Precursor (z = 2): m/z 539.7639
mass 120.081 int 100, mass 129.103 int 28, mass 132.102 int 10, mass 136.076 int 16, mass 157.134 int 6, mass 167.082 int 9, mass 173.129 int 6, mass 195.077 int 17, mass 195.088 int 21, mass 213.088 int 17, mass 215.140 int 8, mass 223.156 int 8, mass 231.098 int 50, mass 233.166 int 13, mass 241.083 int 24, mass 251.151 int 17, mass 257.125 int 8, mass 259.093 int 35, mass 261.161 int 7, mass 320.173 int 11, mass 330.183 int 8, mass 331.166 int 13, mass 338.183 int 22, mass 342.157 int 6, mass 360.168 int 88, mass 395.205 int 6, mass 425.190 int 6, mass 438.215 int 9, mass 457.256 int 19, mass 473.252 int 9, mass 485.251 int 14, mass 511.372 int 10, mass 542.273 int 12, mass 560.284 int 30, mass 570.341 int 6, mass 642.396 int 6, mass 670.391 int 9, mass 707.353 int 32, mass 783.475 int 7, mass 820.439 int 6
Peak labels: 120.081 F immonium, 195.088 internal HG, 223.156 internal LH-CO, 231.098 a2, 233.166 internal IF-CO, 241.083 b2-H2O, 251.151 internal LH, 259.093 b2, 261.161 internal IF, 320.173 internal SLH-H2O, 338.183 internal SLH, 342.157 y3-H2O, 360.168 y3, 395.205 internal SLHG, 473.252 y4, 485.251 internal FSLH, 542.273 y5-H2O, 560.284 y5, 707.353 y6, 820.439 y7
Match: EEIFSLHGF - 0.99
Modified residues: none
Theoretical neutral mass: 1077.5131 Da
Precursor error: +0.1 ppm
Explained intensity: 70%
Backbone bonds with an ion: 5 of 8
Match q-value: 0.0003
Protein: Metal cation symporter ZIP8 (SLC39A8, Q9C0K1)
Location: 78-86
Taxon: Homo sapiens
Measured neutral mass: 1077.513 Da
Residues the ladder does not order: H7-F9

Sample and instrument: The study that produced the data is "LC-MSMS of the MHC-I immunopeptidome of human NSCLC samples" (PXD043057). The biological source of the sample is Homo sapiens. The sample: material: lung tumor tissue; clinical group: non-small cell lung carcinoma; extract: MHC class I immunoprecipitation (W6/32), eluted peptides. Prep note: protease digestion skipped. The mass spectrometer used for acquisition was orbitrap.